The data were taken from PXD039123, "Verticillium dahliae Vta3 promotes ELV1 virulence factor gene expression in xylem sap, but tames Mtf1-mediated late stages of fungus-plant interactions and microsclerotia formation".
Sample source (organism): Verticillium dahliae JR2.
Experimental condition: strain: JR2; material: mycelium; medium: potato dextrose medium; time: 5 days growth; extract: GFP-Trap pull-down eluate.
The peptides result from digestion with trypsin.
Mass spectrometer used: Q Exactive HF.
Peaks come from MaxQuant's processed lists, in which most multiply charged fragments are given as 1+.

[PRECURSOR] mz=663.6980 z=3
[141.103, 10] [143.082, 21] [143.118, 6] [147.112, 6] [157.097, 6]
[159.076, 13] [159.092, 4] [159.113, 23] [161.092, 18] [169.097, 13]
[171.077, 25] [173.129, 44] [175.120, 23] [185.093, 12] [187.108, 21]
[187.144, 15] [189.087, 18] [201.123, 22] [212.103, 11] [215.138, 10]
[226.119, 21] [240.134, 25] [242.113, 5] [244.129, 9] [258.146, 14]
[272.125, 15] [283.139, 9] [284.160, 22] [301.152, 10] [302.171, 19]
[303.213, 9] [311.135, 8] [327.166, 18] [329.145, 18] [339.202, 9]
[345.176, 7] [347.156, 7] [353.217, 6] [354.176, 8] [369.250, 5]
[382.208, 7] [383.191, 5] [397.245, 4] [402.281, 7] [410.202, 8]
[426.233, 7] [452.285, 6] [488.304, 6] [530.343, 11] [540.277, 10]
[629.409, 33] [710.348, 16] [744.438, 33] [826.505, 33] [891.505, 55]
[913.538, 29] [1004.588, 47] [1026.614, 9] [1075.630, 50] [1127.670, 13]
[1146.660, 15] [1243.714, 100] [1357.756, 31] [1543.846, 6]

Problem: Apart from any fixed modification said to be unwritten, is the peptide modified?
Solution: No, nothing to report.

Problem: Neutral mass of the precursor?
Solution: 1988.072 Da, from (m/z − 1.00728) × 3.

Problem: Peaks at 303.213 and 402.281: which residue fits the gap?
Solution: A residue mass of 99.068, that of valine (V), matches the observed gap of 99.068.

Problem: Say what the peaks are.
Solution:
175.120  y1 +R
303.213  y2 +K
402.281  y3 +V
530.343  y4 +Q
629.409  y5 +V
744.438  y6 +D
891.505  y7 +F
1004.588  y8 +L
1075.630  y9 +A
1146.660  y10 +A
1243.714  y11 +P
1357.756  y12 +N
1543.846  y14 +SV
189.087  b2 +ST
347.156  b4 +TG
171.077  b2-H2O
272.125  b3-H2O
329.145  b4-H2O
161.092  a2
141.103  int. PA-CO
143.082  int. AA
157.097  int. GV
159.076  int. TG
159.113  int. VS-CO
169.097  int. PA
187.108  int. VS
212.103  int. NP
226.119  int. GVS-H2O
240.134  int. PAA
244.129  int. GVS
258.146  int. TGV
283.139  int. NPA
301.152  int. SVN
345.176  int. TGVS
353.217  int. PAAL
354.176  int. NPAA
382.208  int. VNPA

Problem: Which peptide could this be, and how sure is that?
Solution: STTGVSVNPAALFDVQVKR, probability 99%